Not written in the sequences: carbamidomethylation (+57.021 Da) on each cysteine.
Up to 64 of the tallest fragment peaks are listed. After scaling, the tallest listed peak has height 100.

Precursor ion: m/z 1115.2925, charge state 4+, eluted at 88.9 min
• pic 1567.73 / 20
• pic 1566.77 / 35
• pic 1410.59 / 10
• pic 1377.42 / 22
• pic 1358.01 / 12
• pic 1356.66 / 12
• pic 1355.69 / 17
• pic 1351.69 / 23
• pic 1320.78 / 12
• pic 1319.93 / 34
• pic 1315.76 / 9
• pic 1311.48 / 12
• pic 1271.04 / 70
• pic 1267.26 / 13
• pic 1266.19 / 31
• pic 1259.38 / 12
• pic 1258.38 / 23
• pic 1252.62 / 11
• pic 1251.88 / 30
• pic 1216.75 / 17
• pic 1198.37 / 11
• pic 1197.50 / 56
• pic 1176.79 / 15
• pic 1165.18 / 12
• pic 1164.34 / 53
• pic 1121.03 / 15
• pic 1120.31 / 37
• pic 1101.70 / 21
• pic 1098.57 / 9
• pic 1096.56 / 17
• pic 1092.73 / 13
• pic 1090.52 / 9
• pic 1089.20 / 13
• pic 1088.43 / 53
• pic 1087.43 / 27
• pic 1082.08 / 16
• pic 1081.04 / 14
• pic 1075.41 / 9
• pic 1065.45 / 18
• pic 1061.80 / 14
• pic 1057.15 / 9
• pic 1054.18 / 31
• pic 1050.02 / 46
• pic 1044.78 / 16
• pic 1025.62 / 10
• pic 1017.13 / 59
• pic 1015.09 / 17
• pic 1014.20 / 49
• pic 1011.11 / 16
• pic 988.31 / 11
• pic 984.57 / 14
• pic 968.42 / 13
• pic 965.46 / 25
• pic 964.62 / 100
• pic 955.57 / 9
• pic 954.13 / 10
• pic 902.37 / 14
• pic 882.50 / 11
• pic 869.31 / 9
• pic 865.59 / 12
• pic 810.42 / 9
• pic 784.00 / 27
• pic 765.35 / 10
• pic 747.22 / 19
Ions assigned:
- y7, 765.35
- y8, 902.37
- y9, 1017.13
- y11, 1258.38
- y12, 1355.69
- y14, 1566.77
- y20^2, 1120.31
- y21^2, 1176.79
- y23^2, 1315.76
- y26^3, 984.57
- y28^3, 1050.02
- y29^3, 1088.43
- y31^3, 1164.34
- y32^3, 1197.50
- y36^3, 1358.01
- b8, 869.31
- b9, 968.42
- b12, 1311.48
- b13, 1410.59
- b19^2, 1054.18
- b22^2, 1216.75
- b23^2, 1266.19
- y7-H2O or y20^3, 747.22
- y11 13C, 1259.38
- y12 13C, 1356.66
- y14 13C, 1567.73
Assignment: ISEGDFGYVLDDVPHLADYLPDVPTYPNPLQDHPAYSTVK
ID confidence: tentative, 50%
Lower-ranked matches: ISEGDFGYVLDDVPHLADYIPDVPTYPNPLQDHPAYSTVK - tentative, 50%
Measured neutral mass: 4457.141 Da

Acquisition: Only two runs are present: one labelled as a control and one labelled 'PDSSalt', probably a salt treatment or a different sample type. Peptides were generated by digestion with trypsin. Acquired with CID fragmentation. Fragments were measured at unit resolution, so match them within 0.5 m/z.